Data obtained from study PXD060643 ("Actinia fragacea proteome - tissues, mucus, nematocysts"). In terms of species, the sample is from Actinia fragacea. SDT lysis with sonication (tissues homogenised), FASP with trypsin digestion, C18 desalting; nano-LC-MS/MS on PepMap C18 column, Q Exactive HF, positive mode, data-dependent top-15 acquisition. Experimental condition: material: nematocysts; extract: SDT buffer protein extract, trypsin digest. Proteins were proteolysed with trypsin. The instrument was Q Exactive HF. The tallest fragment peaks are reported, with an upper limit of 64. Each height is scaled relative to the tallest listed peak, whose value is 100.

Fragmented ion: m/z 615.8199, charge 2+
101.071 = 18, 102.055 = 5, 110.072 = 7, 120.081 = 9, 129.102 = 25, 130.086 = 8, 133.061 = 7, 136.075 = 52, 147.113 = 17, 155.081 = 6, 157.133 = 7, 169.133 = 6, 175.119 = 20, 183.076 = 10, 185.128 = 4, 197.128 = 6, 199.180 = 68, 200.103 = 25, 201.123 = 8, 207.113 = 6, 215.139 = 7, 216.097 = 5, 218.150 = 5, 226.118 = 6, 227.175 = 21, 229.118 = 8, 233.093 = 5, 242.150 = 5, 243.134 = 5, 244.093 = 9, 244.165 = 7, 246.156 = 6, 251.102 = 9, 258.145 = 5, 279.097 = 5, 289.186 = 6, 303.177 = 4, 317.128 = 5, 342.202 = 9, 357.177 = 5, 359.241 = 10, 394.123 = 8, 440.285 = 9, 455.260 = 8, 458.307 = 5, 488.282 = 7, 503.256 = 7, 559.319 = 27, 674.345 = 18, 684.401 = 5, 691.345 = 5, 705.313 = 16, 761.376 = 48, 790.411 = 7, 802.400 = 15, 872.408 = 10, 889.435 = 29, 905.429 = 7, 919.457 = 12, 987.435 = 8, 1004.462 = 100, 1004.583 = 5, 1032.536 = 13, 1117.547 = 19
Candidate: ILDQSDAELAR (prob. 0.99)
PTMs: none
Formula: C51H87N15O20
Error: +0.1 ppm
Matched intensity: 55%
Backbone bonds with an ion: 10 of 10
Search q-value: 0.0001
From protein: ubiquitinyl hydrolase 1 (LOC116286800, A0A6P8H1G3)
Protein positions: 1285-1295
Neutral mass: 1229.625 Da
Residues whose order the peaks leave open: none
Interpreted peaks: 1004.462 = y9 | 199.180 = a2 | 761.376 = y7 | 889.435 = y8 | 559.319 = y5 | 227.175 = b2 | 175.119 = y1 | 1117.547 = y10 | 101.071 = imm. Q | 674.345 = y6 | 359.241 = y3 | 244.093 = internal DQ | 342.202 = b3 | 201.123 = internal LD-CO | 229.118 = internal LD | 987.435 = y9-NH3 | 157.133 = internal LA-CO | 488.282 = y4 | 215.139 = internal EL-CO | 246.156 = y2 | 216.097 = internal QS | 357.177 = internal LDQ | 243.134 = internal EL | 102.055 = imm. E | 185.128 = internal LA